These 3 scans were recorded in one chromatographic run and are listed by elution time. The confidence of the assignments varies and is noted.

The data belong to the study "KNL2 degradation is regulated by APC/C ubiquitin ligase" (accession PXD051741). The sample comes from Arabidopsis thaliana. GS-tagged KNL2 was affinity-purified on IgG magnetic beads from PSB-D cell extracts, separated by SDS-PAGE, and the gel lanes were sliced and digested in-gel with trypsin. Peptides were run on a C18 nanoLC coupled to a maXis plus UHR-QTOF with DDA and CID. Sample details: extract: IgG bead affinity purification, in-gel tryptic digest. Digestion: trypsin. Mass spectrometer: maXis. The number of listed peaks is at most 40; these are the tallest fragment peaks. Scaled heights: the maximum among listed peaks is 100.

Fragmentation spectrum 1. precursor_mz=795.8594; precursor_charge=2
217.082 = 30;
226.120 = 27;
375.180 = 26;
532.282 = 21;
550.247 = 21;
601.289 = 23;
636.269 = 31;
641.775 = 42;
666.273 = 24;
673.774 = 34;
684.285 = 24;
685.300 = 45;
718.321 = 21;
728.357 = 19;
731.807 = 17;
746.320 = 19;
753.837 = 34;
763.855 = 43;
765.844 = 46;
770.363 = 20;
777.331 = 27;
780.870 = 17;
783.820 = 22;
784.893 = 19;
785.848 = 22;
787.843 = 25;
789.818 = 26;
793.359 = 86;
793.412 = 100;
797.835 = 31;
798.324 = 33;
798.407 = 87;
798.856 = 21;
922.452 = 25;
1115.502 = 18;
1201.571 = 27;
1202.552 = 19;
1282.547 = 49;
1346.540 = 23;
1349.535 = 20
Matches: unknown
Precursor neutral mass: 1589.704 Da

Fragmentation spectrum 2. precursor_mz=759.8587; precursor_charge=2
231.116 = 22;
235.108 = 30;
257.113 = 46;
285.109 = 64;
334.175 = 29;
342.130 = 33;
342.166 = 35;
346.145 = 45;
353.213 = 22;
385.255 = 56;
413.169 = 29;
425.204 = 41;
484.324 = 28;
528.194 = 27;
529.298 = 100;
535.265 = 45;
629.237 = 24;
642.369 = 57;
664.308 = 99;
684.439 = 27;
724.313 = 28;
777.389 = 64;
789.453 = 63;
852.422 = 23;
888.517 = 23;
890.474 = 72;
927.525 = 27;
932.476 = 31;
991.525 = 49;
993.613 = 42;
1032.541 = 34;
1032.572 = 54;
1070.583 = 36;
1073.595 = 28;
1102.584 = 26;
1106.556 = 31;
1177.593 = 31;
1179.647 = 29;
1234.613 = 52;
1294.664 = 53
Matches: unidentified
Precursor neutral mass: 1517.703 Da

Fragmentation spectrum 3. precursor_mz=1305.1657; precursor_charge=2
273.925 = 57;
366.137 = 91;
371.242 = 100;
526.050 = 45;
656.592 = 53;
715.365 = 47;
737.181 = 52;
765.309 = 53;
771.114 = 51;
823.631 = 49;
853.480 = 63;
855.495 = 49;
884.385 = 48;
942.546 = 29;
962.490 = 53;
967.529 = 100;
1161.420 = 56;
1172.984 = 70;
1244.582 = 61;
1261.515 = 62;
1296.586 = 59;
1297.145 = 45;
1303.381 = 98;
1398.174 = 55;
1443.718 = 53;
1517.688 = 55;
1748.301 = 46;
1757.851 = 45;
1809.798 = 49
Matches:
1) SFQDVVEYLATELFNPNASIPVR 0.60
2) something unlisted 0.40
Precursor neutral mass: 2608.317 Da
Ions assigned: 371.242 is y3 | 853.480 is y8 | 967.529 is y9